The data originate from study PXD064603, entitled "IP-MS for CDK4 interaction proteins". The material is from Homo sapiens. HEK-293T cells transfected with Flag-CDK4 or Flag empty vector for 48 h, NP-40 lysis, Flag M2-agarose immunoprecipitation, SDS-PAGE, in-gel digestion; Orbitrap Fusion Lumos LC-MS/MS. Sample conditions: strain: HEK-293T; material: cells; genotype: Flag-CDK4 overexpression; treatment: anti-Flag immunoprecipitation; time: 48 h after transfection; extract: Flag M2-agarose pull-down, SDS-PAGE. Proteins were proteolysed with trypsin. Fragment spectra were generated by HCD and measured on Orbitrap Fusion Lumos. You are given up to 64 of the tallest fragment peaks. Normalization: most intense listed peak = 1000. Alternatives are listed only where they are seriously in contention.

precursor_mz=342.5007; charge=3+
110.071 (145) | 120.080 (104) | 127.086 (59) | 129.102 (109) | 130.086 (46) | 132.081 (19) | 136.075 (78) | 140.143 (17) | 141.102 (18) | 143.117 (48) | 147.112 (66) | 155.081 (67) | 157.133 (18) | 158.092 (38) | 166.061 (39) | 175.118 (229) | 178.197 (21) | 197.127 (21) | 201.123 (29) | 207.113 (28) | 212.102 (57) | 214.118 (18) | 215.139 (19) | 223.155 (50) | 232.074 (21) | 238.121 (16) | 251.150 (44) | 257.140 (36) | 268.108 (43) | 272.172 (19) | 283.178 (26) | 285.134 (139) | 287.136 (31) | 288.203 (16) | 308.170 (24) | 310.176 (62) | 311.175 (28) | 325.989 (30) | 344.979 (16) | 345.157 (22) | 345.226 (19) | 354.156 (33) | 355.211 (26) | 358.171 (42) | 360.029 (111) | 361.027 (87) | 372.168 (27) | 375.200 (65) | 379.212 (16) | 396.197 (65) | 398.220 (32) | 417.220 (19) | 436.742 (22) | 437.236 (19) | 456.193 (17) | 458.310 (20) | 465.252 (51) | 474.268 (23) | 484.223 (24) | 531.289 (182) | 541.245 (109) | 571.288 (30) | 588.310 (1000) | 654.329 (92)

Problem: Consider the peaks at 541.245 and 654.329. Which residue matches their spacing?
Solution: Measured gap 113.084 versus residue mass 113.084: a match to leucine or isoleucine (L/I).

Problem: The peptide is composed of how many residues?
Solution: 8 residues long.

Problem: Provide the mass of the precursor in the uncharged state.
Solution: Result 1024.480 Da; calc: (m/z − 1.00728) × 3.

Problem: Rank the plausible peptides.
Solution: SFHIGC[+71.0371]YK
Conf.: 90%

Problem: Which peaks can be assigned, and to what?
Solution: 110.07 -> imm(H), 120.08 -> imm(F), 129.10 -> y1-H2O, 130.09 -> y1-NH3, 136.08 -> imm(Y), 147.11 -> y1, 207.11 -> a2, 308.17 -> int. HIG, 310.18 -> y2, 345.16 -> int. IGC[+71.0371], 354.16 -> b3-H2O, 372.17 -> b3, 396.20 -> y6(2+), 398.22 -> int. FHI, 484.22 -> y3, 541.25 -> y4, 654.33 -> y5

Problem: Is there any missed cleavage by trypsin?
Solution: It has none.